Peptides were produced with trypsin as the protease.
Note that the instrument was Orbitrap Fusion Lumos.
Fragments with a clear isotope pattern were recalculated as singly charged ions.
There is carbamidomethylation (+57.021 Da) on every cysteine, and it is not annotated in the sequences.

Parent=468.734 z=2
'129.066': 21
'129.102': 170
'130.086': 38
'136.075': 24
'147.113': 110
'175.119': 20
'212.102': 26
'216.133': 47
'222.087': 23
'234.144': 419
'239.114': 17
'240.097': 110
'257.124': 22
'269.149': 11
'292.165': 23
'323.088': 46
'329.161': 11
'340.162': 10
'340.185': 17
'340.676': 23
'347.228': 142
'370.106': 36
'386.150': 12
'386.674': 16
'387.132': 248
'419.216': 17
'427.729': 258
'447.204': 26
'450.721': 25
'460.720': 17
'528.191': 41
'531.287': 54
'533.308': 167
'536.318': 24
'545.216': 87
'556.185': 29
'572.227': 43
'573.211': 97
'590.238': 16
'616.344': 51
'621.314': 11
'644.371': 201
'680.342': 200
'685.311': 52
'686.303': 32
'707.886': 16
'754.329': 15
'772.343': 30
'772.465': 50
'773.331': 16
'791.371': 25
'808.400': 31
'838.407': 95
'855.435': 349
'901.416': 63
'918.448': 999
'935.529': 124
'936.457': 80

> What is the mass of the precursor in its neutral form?
(m/z − 1.00728) × 2 = 935.453 Da.

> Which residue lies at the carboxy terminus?
It is lysine (K).

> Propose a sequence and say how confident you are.
* QQM(ox)WISK (0.99)

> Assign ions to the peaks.
147.113 = y1; 234.144 = y2; 347.228 = y3; 533.308 = y4; 680.342 = y5; 340.676 = y5²⁺; 808.400 = y6; 257.124 = b2; 590.238 = b4; 129.102 = y1-H2O; 130.086 = y1-NH3; 216.133 = y2-H2O; 616.344 = y5-CH4SO; 791.371 = y6-NH3; 239.114 = b2-H2O; 240.097 = b2-NH3; 340.162 = b3-CH4SO; 386.150 = b3-H2O; 387.132 = b3-NH3; 572.227 = b4-H2O; 573.211 = b4-NH3; 685.311 = b5-H2O; 772.343 = b6-H2O; 773.331 = b6-NH3; 936.457 = precursor; 447.204 = internal-M(ox)WI